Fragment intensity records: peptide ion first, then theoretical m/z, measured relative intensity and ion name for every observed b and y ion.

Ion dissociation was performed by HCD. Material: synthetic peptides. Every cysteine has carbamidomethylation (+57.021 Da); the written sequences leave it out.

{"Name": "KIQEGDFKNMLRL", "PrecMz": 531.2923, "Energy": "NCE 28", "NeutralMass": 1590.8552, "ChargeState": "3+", "mz_array": [132.1019,242.1863,288.2030,370.2449,387.7364,401.2871,461.2706,473.7533,499.2875,532.3276,547.2948,611.8161,646.3705,671.3359,675.8453,732.3874,774.4655,818.4043,946.4993,1093.5823], "intensity_array": [25,5,3,4,10,10,100,4,8,17,9,7,65,55,35,39,4,16,5,2], "label": ["y1","b2","y2","b3","y6(2+)","y3","y7(2+)","b8(2+)","b4","y4","y9(2+)","y10(2+)","y5","b6","y11(2+)","y12(2+)","y6","b7","b8","y9"]}

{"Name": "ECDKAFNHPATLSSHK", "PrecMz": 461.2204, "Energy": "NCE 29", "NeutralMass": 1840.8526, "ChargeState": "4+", "mz_array": [147.1128,186.1055,229.6215,280.8240,284.1717,286.1635,290.0805,326.5103,336.6874,371.2037,372.2060,420.7323,437.2264,458.2358,479.9247,489.2618,501.7085,518.2671,546.2833,550.2349,565.9230,571.3198,571.6106,585.7535,619.8174,636.2773,655.3360,672.3675,743.4046,751.3079,840.4574,865.3509,1002.4098], "intensity_array": [11,3,10,3,15,5,3,1,1,23,3,33,2,100,3,3,9,10,6,1,10,17,13,6,6,7,7,19,9,1,9,1,3], "label": ["y1","y3(2+)","y4(2+)","y8(3+)","y2","y5(2+)","b2","y9(3+)","y6(2+)","y3","y7(2+)","y8(2+)","y12(3+)","y4","y13(3+)","y9(2+)","b8(2+)","y14(3+)","y10(2+)","b9(2+)","b15(3+)","y5","y15(3+)","b10(2+)","y11(2+)","b11(2+)","y12(2+)","y6","y7","b6","y8","b7","b8"]}

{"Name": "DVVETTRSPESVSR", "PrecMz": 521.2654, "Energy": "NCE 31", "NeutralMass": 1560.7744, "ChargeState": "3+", "mz_array": [175.1190,215.1026,314.1711,337.6770,448.2514,459.2436,509.7674,560.2913,624.8126,674.3468,761.3788], "intensity_array": [2,23,4,1,4,2,6,36,72,100,3], "label": ["y1","b2","b3","y6(2+)","y4","y8(2+)","y9(2+)","y10(2+)","y11(2+)","y6","y7"]}

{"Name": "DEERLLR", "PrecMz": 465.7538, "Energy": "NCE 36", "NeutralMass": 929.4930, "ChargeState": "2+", "mz_array": [175.1190,245.0768,265.6139,279.1977,288.2030,343.7190,374.1194,401.2871,408.2403,530.2205,557.3882,643.3046,686.4308,756.3887], "intensity_array": [89,27,2,38,33,100,4,47,94,32,1,21,1,11], "label": ["y1","b2","b4(2+)","y4(2+)","y2","y5(2+)","b3","y3","y6(2+)","b4","y4","b5","y5","b6"]}

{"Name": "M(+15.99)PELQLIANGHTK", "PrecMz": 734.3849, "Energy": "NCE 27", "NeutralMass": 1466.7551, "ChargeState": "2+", "mz_array": [147.1128,245.0954,374.1380,442.2408,487.2221,556.2838,612.3408,615.2807,627.3209,660.8671,661.3321,728.3647,740.4050,841.4488,853.4890,981.5476,1094.6317,1223.6743], "intensity_array": [16,47,58,22,49,34,26,41,86,24,17,37,78,26,100,80,49,53], "label": ["y1","b2","b3","y4","b4","y5","y11(2+)","b5","y6","y12(2+)","b12(2+)","b6","y7","b7","y8","y9","y10","y11"]}